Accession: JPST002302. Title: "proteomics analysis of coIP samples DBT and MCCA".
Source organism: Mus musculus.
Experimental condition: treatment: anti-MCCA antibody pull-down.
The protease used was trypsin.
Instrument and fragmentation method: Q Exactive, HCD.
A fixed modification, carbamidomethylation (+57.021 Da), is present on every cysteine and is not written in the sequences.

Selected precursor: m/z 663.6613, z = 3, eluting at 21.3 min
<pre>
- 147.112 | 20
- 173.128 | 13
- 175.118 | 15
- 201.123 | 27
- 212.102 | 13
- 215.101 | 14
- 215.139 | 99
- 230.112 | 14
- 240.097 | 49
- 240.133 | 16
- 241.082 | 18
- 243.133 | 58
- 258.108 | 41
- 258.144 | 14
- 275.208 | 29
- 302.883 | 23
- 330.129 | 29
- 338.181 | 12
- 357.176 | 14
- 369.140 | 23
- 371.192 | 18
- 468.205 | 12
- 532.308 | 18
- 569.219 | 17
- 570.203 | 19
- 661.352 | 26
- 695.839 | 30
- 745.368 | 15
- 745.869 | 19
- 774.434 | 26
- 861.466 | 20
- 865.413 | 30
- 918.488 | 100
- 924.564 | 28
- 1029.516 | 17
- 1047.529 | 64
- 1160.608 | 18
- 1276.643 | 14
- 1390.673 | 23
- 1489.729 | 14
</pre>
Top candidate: LEQQVDDLEGSLEQEKK as its M+1 isotope [60%] / LEQQ[Deamidated]VDDLEGSLEQEKK [25%] / anything else [15%]
Fragment annotation (first sequence): {"147.112": "y1", "173.128": "int SL-CO", "201.123": "int SL", "215.101": "int VD", "215.139": "a2", "230.112": "int EQ-CO", "240.097": "int EQ-H2O", "243.133": "b2", "258.108": "int EQ", "258.144": "y4-NH3²⁺", "275.208": "y2", "330.129": "int VDD", "371.192": "b3", "532.308": "y4", "661.352": "y5", "695.839": "y12²⁺", "745.368": "y13²⁺", "745.869": "y13²⁺ 13C", "774.434": "y6", "861.466": "y7", "918.488": "y8", "1029.516": "y9-H2O", "1047.529": "y9", "1160.608": "y10", "1390.673": "y12", "1489.729": "y13"}